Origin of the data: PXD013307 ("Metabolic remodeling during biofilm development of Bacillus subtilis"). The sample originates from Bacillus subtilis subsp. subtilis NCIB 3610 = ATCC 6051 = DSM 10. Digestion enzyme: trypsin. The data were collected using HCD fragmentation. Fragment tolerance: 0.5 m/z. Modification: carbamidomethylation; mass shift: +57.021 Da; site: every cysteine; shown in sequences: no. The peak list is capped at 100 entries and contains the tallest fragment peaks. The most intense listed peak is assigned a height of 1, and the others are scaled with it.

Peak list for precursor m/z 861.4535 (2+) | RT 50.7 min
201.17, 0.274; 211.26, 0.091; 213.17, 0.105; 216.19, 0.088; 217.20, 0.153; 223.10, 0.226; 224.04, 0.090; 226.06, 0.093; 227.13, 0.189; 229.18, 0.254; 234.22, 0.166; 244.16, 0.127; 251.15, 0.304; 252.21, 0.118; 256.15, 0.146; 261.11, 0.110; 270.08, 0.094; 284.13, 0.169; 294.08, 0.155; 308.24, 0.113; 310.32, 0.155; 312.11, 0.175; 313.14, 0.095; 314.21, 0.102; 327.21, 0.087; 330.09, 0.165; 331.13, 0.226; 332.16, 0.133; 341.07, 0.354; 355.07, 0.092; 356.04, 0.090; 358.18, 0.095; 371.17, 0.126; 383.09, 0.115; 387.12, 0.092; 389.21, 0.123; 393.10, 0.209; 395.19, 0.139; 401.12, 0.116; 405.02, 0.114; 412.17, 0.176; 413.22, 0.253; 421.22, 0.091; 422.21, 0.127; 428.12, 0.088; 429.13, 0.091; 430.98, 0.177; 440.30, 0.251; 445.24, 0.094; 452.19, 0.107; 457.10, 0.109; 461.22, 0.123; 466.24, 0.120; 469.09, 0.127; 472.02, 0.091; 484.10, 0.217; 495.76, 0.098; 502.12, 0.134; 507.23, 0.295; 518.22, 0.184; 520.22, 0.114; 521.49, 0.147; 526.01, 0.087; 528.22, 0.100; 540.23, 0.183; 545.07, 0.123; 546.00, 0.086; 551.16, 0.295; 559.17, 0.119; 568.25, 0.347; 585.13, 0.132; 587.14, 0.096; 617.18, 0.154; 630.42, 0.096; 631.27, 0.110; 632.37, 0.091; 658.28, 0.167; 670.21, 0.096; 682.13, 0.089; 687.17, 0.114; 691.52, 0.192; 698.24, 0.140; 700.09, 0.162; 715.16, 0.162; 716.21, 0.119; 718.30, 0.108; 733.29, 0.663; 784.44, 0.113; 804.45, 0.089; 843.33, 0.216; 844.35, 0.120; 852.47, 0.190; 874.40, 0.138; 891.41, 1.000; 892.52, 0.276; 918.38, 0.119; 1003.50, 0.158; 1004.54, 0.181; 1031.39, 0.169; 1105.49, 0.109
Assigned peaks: [(234.22, "y2 +SK"), (461.22, "y4 +NI"), (518.22, "y5 +G"), (631.27, "y6 +L"), (891.41, "y8 +PY"), (1004.54, "y9 +I"), (1105.49, "y10 +T"), (229.18, "b2 +DL"), (330.09, "b3 +T"), (502.12, "b5 +TA"), (617.18, "b6 +D"), (718.30, "b7 +T"), (874.40, "y8-NH3"), (312.11, "b3-H2O"), (413.22, "b4-H2O"), (484.10, "b5-H2O"), (852.47, "p-H2O²⁺"), (892.52, "y8 M+1")]
Proposed peptides:
- DLTTADTIPYLGNISK, confident, 99%
Modified residues: none | Elemental formula: C76H124N18O27 | Calculated monoisotopic mass: 1720.8883 Da | Precursor mass error: +2.4 ppm | Matched intensity: 25% | Backbone bonds with an ion: 10 of 15 | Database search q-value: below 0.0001 | From protein: Putative membrane protein YdgH (ydgH, P96706) | Protein positions: 421-436 | Neutral mass: 1720.892 Da